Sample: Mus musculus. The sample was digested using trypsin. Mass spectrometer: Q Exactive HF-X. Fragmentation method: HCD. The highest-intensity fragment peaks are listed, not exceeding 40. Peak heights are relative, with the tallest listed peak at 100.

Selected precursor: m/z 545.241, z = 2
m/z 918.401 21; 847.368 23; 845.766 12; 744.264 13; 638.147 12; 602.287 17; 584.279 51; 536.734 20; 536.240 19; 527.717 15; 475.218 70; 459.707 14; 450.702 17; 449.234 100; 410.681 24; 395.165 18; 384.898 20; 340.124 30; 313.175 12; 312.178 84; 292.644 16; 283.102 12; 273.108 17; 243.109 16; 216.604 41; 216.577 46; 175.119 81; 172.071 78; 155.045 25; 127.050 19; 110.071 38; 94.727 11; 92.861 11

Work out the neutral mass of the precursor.
1088.467 Da, where the mass equals 2 times (m/z − 1.00728).

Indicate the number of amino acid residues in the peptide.
Residue count: 10.

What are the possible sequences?
GNAGGM(+15.99)HHHR
Estimated confidence: high, 95%
Could also be: none

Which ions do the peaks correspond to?
110.071 (H immonium); 155.045 (b_2-NH3); 172.071 (b_2); 175.119 (y_1); 243.109 (b_3); 283.102 (b_4-NH3); 312.178 (y_2); 340.124 (b_5-NH3); 449.234 (y_3); 459.707 (y_8 2+); 536.240 (p-H2O 2+); 536.734 (p-NH3 2+); 847.368 (y_7); 918.401 (y_8)